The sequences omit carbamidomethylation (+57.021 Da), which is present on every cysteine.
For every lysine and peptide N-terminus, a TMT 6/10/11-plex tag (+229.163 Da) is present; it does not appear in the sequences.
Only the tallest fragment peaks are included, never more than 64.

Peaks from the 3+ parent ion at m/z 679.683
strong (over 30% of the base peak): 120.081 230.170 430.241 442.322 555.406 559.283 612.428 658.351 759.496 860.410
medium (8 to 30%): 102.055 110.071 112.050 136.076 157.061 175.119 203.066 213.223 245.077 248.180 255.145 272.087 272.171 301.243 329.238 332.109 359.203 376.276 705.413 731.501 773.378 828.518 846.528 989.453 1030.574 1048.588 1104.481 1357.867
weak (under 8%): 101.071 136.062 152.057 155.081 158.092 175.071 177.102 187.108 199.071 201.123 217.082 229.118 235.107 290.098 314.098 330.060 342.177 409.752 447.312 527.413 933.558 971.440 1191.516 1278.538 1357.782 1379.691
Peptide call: VLLGFSSDESDVEASPR
Estimated confidence: 0.99
Alternatives: none
Molecular formula: C85[13C]4H142N21[15N]O32
Calculated mass: 2036.0265 Da
Backbone bonds with an ion: 16 of 16
Precursor neutral mass: 2036.027 Da
Order not shown by the fragments: none
Peak labels: [(612.428, "b4"), (120.081, "imm F"), (559.283, "y5"), (759.496, "b5"), (230.170, "cleaved tag"), (555.406, "b3"), (442.322, "b2"), (430.241, "y4"), (860.410, "y8"), (658.351, "y6"), (329.238, "b1"), (255.145, "y2-NH3"), (773.378, "y7"), (731.501, "a5"), (272.171, "y2"), (846.528, "b6"), (175.119, "y1"), (359.203, "y3"), (102.055, "imm E"), (1048.588, "b8"), (245.077, "int(DE)"), (989.453, "y9"), (203.066, "int(SD)"), (1104.481, "y10"), (272.087, "int(SSD-H2O)"), (301.243, "a1"), (157.061, "int(SS-H2O)"), (828.518, "b6-H2O"), (1030.574, "b8-H2O"), (332.109, "int(SDE)"), (217.082, "int(ES)"), (229.118, "int(VE)"), (175.071, "int(SS)"), (971.440, "y9-H2O"), (1379.691, "b11"), (314.098, "int(SDE-H2O)"), (1191.516, "y11"), (342.177, "y3-NH3"), (290.098, "int(SSD)"), (158.092, "y1-NH3"), (235.107, "int(FS)"), (199.071, "int(ES-H2O)"), (933.558, "b7"), (1278.538, "y12"), (527.413, "a3"), (201.123, "int(VE-CO)")]

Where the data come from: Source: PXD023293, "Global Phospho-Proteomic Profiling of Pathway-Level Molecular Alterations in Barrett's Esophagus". The sample was obtained from Homo sapiens. Experimental condition: material: esophageal biopsy; multiplexed: Barrett's esophagus, paired adjacent normal and non-Barrett's control biopsies. The peptides come from proteins digested with trypsin. The mass spectrometer used for acquisition was Q Exactive HF-X. The peak lists were processed by MaxQuant, which moves fragments of known charge to their 1+ m/z.